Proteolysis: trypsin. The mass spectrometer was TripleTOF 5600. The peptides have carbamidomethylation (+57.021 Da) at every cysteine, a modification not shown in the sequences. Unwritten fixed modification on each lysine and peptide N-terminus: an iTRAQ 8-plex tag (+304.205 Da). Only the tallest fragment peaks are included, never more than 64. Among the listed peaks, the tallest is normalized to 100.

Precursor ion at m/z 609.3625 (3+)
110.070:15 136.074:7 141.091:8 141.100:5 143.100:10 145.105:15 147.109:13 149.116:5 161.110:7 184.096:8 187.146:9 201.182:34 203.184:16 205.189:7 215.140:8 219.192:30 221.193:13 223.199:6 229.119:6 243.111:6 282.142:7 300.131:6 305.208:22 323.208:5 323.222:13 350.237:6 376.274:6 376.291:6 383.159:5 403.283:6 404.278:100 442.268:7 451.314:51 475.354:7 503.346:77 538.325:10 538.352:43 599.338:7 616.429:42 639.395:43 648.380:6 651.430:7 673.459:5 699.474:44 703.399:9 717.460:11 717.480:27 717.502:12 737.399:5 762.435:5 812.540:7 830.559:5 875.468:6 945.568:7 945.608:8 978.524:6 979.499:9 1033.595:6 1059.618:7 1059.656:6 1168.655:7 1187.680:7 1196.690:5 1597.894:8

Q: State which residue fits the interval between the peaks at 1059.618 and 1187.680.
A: The difference is 128.062, which corresponds to glutamine (Q), residue mass 128.059.

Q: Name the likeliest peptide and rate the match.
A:
1. VVLTIDNQTSK (prob. 0.99)

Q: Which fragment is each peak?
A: {"404.28": "b1", "503.35": "b2", "451.31": "y1", "699.47": "b4-H2O", "538.35": "y2", "639.40": "y3", "616.43": "b3", "717.48": "b4", "305.21": "intact tag", "979.50": "y6-NH3", "703.40": "y10-NH3²⁺", "475.35": "a2", "812.54": "b5-H2O", "1059.62": "b7", "1187.68": "b8", "229.12": "internal-ID", "978.52": "y6-H2O", "830.56": "b5"}

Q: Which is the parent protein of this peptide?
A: Patellin-3 (Ahy_B03g067309, A0A445A6E4), residues 606 to 616; the same sequence is also encoded elsewhere (other genes: 1).

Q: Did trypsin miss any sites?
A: Count: 0.